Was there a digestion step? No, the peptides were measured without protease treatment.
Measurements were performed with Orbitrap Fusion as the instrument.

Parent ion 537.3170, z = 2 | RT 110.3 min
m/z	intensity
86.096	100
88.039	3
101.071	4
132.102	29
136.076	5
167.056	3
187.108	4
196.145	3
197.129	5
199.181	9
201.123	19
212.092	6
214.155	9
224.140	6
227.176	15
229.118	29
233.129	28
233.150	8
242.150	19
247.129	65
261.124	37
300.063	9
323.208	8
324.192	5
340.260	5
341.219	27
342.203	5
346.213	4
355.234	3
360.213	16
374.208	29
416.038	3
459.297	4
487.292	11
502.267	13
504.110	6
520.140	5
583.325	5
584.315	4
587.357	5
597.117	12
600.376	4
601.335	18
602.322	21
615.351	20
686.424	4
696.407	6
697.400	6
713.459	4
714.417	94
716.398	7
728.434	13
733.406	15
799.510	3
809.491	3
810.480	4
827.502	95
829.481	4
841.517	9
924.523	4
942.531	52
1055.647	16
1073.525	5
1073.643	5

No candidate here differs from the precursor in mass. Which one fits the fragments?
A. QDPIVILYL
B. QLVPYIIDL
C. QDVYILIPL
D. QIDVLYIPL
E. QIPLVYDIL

The answer is QLVPYIIDL, option B.

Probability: 0.99
Marked peaks: 86.096 -> imm L/I, 88.039 -> imm D, 101.071 -> a1, 132.102 -> y1, 136.076 -> imm Y, 197.129 -> internal-VP, 214.155 -> a2, 224.140 -> b2-H2O, 229.118 -> y2-H2O, 233.129 -> internal-PY-CO, 242.150 -> b2, 247.129 -> y2, 261.124 -> internal-PY, 323.208 -> b3-H2O, 324.192 -> b3-NH3, 341.219 -> b3, 342.203 -> y3-H2O, 360.213 -> y3, 374.208 -> internal-PYI, 487.292 -> internal-PYII, 583.325 -> b5-H2O, 601.335 -> b5, 602.322 -> internal-PYIID, 686.424 -> a6, 696.407 -> b6-H2O, 714.417 -> b6, 733.406 -> y6, 799.510 -> a7, 809.491 -> b7-H2O, 810.480 -> b7-NH3, 827.502 -> b7, 924.523 -> b8-H2O, 942.531 -> b8
Further peaks fit a co-eluting peptide: ILLPYLQTL, 2+, precursor 537.34. Ions: 227.176 -> b2, 233.150 -> y2, 340.260 -> b3, 600.376 -> b5, 713.459 -> b6, 841.517 -> b7